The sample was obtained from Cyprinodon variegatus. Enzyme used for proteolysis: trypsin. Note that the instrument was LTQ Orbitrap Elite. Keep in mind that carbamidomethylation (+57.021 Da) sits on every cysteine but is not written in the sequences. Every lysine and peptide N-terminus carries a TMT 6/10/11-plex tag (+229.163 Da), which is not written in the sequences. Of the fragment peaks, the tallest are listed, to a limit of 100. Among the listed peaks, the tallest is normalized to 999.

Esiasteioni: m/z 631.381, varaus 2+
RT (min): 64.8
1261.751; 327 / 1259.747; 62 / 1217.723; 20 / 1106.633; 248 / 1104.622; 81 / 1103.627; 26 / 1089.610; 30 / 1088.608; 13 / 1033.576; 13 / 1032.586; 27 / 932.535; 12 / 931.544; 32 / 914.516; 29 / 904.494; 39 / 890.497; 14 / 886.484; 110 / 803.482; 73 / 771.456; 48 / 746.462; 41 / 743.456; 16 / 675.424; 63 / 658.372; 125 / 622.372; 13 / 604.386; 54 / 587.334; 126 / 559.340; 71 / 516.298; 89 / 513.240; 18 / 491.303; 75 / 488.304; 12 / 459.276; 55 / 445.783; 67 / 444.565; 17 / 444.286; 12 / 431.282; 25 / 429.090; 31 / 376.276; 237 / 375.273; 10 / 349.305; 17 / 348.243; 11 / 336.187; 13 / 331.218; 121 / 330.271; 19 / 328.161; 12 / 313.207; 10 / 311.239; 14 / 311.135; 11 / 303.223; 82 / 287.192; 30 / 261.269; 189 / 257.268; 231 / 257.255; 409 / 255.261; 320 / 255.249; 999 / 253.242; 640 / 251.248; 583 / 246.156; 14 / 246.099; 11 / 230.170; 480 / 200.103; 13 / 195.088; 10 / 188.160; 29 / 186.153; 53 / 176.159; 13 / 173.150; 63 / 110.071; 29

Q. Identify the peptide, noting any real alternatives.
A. TQGAALDK (99%)

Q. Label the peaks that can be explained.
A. {"376.276": "y1", "491.303": "y2", "604.386": "y3", "675.424": "y4", "746.462": "y5", "803.482": "y6", "931.544": "y7", "331.218": "b1", "459.276": "b2", "516.298": "b3", "587.334": "b4", "658.372": "b5", "771.456": "b6", "886.484": "b7", "914.516": "y7-NH3", "303.223": "a1", "431.282": "a2", "488.304": "a3", "559.340": "a4", "743.456": "a6", "622.372": "precursor-H2O++", "1261.751": "precursor", "200.103": "int GAA", "328.161": "int QGAA", "230.170": "whole tag"}